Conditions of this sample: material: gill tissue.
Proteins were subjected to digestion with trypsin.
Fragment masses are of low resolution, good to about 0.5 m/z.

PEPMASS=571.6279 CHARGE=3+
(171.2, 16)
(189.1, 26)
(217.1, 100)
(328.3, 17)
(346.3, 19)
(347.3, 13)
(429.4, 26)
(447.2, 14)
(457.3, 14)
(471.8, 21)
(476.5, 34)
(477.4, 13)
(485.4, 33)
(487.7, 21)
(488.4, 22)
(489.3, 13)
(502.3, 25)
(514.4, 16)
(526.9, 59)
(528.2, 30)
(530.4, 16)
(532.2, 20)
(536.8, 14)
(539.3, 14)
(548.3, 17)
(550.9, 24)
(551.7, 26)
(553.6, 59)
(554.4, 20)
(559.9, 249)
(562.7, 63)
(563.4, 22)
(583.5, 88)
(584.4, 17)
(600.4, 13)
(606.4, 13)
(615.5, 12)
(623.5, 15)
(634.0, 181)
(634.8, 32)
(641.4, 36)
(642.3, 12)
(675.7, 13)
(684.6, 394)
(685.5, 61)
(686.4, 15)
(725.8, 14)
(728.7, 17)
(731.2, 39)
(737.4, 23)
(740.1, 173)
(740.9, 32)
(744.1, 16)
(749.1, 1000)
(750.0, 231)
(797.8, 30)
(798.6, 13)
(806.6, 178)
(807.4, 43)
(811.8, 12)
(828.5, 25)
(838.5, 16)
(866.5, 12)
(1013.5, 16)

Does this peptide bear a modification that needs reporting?
Negative.

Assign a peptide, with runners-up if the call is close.
TDETTLTITHDQPIK
Conf.: firm

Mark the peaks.
a2+ = 189.1; b2+ = 217.1; y8++ = 476.5; y4+ = 485.4; y9++ = 526.9; y10++ = 583.5; y11++ = 634.0; y12++ = 684.6; y6+ = 737.4; y13-H2O++ = 740.1; y13++ = 749.1; y14++ = 806.6

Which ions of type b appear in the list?
b2.